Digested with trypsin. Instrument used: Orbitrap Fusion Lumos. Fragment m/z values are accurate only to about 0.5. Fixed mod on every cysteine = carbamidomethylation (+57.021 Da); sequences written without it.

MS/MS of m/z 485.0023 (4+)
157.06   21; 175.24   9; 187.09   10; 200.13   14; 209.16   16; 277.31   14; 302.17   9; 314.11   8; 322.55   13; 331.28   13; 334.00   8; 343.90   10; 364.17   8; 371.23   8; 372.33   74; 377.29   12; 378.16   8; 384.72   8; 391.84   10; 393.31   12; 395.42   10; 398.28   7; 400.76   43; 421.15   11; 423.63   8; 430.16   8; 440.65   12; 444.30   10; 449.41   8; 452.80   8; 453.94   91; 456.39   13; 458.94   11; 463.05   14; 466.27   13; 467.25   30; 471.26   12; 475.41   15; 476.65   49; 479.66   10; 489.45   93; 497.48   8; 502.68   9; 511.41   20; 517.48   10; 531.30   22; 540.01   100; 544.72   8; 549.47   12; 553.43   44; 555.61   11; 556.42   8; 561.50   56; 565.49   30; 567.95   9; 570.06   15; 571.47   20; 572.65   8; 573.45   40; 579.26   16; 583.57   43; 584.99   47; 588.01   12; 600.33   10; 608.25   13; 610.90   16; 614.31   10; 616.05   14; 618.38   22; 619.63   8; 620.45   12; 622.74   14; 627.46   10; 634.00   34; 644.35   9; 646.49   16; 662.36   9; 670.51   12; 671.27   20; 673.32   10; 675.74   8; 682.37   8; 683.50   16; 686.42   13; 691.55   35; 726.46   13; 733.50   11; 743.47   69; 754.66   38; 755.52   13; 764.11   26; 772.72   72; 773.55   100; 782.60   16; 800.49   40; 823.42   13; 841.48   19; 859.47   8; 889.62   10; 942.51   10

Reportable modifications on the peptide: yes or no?
No reportable modification.

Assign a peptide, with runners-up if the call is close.
AIAHYDTSTAYVEALRR (confidence 0.99)

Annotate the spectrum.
[(157.06, "a2 or y1-H2O"), (175.24, "y1"), (331.28, "y2"), (372.33, "y6^2"), (393.31, "b4"), (430.16, "b8^2"), (444.30, "y3"), (453.94, "y7^2"), (489.45, "y8^2"), (497.48, "y4-H2O"), (540.01, "y9^2"), (561.50, "y14^3"), (583.57, "y10^2"), (584.99, "y15^3"), (634.00, "y11^2"), (644.35, "y5"), (671.27, "b6"), (682.37, "y12-H2O^2"), (691.55, "y12^2"), (743.47, "y6"), (772.72, "y13^2"), (859.47, "b8")]

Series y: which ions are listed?
y1, y2, y3, y5, y6, y7, y8, y9, y10, y11, y12, y13, y14 and y15.

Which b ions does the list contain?
b4, b6 and b8.

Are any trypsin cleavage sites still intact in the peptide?
Uncut after R16; total 1.